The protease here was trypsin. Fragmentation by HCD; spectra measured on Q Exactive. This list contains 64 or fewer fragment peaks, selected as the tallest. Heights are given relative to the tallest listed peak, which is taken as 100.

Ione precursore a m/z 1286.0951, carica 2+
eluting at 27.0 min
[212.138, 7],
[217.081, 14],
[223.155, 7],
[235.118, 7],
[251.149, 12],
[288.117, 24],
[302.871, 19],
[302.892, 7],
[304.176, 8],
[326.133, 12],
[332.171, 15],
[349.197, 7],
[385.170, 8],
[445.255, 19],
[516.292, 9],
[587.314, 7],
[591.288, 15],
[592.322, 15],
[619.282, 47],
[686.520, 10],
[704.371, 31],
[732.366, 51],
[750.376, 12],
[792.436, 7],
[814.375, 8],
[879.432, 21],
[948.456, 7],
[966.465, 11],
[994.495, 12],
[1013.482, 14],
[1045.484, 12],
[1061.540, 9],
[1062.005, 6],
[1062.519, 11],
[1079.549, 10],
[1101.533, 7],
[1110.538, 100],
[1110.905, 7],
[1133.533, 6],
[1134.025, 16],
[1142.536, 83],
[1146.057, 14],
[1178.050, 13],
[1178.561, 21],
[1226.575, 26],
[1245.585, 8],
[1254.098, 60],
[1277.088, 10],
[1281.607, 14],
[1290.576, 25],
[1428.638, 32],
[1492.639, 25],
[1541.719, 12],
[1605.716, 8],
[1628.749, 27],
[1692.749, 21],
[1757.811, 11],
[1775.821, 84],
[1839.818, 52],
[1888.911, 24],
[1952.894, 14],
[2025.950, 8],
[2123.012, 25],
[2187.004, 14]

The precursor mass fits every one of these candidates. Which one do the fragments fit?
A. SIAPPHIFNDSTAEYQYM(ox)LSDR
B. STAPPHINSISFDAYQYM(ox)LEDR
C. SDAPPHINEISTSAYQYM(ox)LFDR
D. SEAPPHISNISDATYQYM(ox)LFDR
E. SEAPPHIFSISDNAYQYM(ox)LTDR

Pick E, SEAPPHIFSISDNAYQYM(ox)LTDR.

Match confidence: 98%
Peaks accounted for: 1110.538 is y19-CH4SO^2+; 1775.821 is y15-CH4SO; 1142.536 is y19^2+; 1254.098 is precursor-CH4SO^2+; 1839.818 is y15; 732.366 is b7; 619.282 is b6; 1428.638 is y12-CH4SO; 704.371 is a7; 1628.749 is y14-CH4SO; 1226.575 is y10-CH4SO; 2123.012 is y18-CH4SO; 1492.639 is y12; 1290.576 is y10; 1888.911 is y16-CH4SO; 288.117 is b3; 1692.749 is y14; 879.432 is b8; 1178.561 is y20^2+ M+1; 445.255 is int. PPHI; 1134.025 is y19-NH3^2+; 591.288 is a6; 332.171 is int. PPH; 592.322 is int. PPHIF; 1281.607 is b12; 1952.894 is y16; 217.081 is b2; 1146.057 is y20-CH4SO^2+; 2187.004 is y18; 1013.482 is y17-CH4SO^2+; 1178.050 is y20^2+; 1541.719 is y13-CH4SO; 251.149 is int. HI; 1045.484 is y17^2+; 750.376 is y6-CH4SO; 966.465 is b9; 1757.811 is b16; 1079.549 is b10; 1277.088 is precursor-H2O^2+; 1061.540 is b10-H2O; 1605.716 is y13; 385.170 is b4; 2025.950 is y17-CH4SO; 814.375 is y6; 948.456 is b9-H2O; 587.314 is y5-CH4SO; 235.118 is int. PH; 223.155 is int. HI-CO; 1133.533 is y19-H2O^2+